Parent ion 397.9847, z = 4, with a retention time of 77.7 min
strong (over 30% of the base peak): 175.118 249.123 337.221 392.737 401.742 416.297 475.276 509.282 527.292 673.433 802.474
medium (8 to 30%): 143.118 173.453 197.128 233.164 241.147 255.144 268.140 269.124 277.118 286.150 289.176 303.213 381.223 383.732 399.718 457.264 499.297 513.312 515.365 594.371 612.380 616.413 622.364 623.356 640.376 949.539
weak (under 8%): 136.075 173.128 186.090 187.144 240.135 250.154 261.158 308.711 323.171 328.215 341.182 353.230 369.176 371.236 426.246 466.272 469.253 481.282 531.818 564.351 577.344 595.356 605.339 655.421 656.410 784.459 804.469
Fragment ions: y1 = 175.118; internal IF-CO = 233.164; internal FE-CO = 249.123; b4-H2O(2+) = 255.144; internal IF = 261.158; b2-H2O = 268.140; b2-NH3 = 269.124; internal FE = 277.118; b2 = 286.150; y2 = 303.213; y5(2+) = 308.711; y6-H2O(2+) = 328.215; y6(2+) = 337.221; a3 = 371.236; b3-H2O = 381.223; y7-H2O(2+) = 392.737; y7(2+) = 401.742; y3 = 416.297; y8-H2O(2+) = 466.272; y8(2+) = 475.276; a4 = 499.297; b4-H2O = 509.282; y4 = 515.365; b4 = 527.292; y9(2+) = 531.818; a5 = 612.380; y5 = 616.413; b5-H2O = 622.364; b5-NH3 = 623.356; b5 = 640.376; y6-H2O = 655.421; y6-NH3 = 656.410; y6 = 673.433; y7-H2O = 784.459; y7 = 802.474; y8 = 949.539
Best match: ERIQIFEGTVIKR, 99%
Formula: C71H121N21O20
Mass error: +0.0 ppm
Share of listed intensity explained: 80%
Bond coverage: 10 of 12
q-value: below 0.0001
Measured neutral mass: 1587.910 Da
Residues whose order the peaks leave open: E1-R2, I3-Q4

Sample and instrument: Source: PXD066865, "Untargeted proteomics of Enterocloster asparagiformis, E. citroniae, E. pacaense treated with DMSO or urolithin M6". Recorded for this sample: material: cell lysate; treatment: vehicle (DMSO); time: 4 h. The digesting enzyme was trypsin. Run on Orbitrap Fusion.